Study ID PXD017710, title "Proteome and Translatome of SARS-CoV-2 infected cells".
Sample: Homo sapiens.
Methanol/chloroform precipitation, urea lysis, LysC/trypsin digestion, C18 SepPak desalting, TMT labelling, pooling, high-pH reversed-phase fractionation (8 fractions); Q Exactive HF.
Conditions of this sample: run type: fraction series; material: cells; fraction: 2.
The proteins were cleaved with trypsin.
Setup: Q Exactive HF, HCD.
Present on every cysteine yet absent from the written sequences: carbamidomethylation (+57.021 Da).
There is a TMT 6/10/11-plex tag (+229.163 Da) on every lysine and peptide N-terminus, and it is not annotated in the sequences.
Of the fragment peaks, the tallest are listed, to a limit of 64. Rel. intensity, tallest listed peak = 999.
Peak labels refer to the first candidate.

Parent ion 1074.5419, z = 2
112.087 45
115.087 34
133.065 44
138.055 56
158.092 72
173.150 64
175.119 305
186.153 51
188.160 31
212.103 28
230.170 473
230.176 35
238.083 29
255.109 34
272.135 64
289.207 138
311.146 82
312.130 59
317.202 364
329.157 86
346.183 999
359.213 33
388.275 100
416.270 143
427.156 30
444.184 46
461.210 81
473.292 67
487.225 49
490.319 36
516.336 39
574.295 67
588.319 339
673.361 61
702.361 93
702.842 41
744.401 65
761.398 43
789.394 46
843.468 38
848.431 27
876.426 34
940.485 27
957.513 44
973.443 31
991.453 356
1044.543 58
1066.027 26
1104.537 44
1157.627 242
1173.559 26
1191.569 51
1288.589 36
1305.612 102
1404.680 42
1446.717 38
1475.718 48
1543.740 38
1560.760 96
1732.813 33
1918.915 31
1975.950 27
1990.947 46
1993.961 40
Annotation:
  175.119 y1 +R
  346.183 y3 +GN
  461.210 y4 +D
  574.295 y5 +I
  673.361 y6 +V
  744.401 y7 +A
  843.468 y8 +V
  957.513 y9 +N
  1044.543 y10 +S
  1157.627 y11 +L
  1446.717 y14 +SSD
  1560.760 y15 +N
  1732.813 y17 +GD
  317.202 b1 +S
  416.270 b2 +V
  473.292 b3 +G
  588.319 b4 +D
  702.361 b5 +N
  789.394 b6 +S
  876.426 b7 +S
  991.453 b8 +D
  1104.537 b9 +L
  1191.569 b10 +S
  1305.612 b11 +N
  1404.680 b12 +V
  1475.718 b13 +A
  158.092 y1-NH3
  272.135 y2-NH3
  329.157 y3-NH3
  444.184 y4-NH3
  940.485 y9-NH3
  1543.740 y15-NH3
  973.443 b8-H2O
  1173.559 b10-H2O
  1288.589 b11-NH3
  289.207 a1
  388.275 a2
  761.398 a6
  848.431 a7
  1066.027 precursor-NH3²⁺
  112.087 R-NH3 immonium
  230.170 cleaved tag
ID: SVGDNSSDLSNVAVIDGNR
Match confidence: 0.99
Elemental formula: C84[13C]4H147N26[15N]O35
Theoretical neutral mass: 2147.0657 Da
Error: +1.6 ppm
Share of listed intensity explained: 85%
Bond coverage: 17 of 18
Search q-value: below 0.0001
Source protein: Elongator complex protein 1 (ELP1, O95163)
Organism: Homo sapiens